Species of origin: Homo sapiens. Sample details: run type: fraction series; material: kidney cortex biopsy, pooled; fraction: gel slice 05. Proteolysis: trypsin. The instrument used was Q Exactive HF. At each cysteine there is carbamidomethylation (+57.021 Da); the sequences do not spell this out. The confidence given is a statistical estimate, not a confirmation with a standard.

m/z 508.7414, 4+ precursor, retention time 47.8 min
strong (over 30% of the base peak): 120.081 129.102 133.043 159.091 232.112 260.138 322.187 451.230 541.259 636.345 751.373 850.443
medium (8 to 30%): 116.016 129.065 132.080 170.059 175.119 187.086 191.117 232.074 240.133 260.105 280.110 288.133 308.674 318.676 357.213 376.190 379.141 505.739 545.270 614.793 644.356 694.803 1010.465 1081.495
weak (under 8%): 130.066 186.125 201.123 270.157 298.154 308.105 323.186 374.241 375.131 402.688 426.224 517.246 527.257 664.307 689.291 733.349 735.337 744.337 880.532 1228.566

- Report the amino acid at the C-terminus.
  R (arginine).

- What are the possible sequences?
  TWKEVCFACVDGKEFR (99%)

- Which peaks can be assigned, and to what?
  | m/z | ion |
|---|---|
| 175.12 | y1+ |
| 322.19 | y2+ |
| 451.23 | y3+ |
| 636.35 | y5+ |
| 318.68 | y5++ |
| 751.37 | y6+ |
| 376.19 | y6++ |
| 850.44 | y7+ |
| 1010.47 | y8+ |
| 505.74 | y8++ |
| 1081.50 | y9+ |
| 541.26 | y9++ |
| 1228.57 | y10+ |
| 614.79 | y10++ |
| 694.80 | y11++ |
| 744.34 | y12++ |
| 288.13 | b2+ |
| 545.27 | b4+ |
| 402.69 | b6++ |
| 735.34 | y12-H2O++ |
| 527.26 | b4-H2O+ |
| 260.14 | a2+ |
| 186.13 | GK internal |
| 232.07 | AC internal |
| 232.11 | VC-CO internal |
| 260.11 | VC internal |
| 280.11 | CF-CO internal |
| 308.11 | CF internal |
| 357.21 | KEV internal |
| 375.13 | CVD internal |
| 379.14 | CFA internal |
| 517.25 | KEVC internal |
| 120.08 | imm(F) |
| 133.04 | imm(C(cam)) |
| 159.09 | imm(W) |

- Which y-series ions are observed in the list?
  y1, y2, y3, y5, y6, y7, y8, y9, y10, y11 and y12.

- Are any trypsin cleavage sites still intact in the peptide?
  2, after K3 and K13.